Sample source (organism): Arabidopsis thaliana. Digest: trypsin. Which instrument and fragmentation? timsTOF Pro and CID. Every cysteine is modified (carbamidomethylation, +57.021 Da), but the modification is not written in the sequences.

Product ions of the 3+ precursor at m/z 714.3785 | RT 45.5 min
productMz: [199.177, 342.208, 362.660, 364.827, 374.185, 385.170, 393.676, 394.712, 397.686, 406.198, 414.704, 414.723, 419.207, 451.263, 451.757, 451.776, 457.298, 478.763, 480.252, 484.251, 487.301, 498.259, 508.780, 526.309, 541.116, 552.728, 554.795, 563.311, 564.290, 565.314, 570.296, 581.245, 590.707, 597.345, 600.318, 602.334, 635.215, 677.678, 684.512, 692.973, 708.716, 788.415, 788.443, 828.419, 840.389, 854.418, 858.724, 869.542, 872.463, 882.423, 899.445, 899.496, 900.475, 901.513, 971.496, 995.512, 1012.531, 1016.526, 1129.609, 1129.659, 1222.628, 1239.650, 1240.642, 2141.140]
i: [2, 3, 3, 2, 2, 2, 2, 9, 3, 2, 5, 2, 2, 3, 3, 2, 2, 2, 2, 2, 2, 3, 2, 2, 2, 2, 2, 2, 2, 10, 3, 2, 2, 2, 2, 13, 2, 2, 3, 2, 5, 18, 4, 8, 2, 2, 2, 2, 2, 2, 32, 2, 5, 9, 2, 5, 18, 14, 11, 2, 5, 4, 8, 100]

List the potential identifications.
IRNDTNNAILDLWDSPKR
Match confidence: very strong

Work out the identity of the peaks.
precursor: 2141.140
b8: 899.445
y6: 788.415
b9: 1012.531
y8: 1016.526
y5: 602.334
y9: 1129.609
y9^2: 565.314
y6^2: 394.712
b11: 1240.642
b9-17: 995.512
b11-18: 1222.628
b7^2: 414.704
precursor-17^3: 708.716
int(ILD): 342.208
b9-17^2: 498.259
b8-17: 882.423
b10^2: 563.311
b7-17^2: 406.198
b10-17^2: 554.795
y4: 487.301
b5: 600.318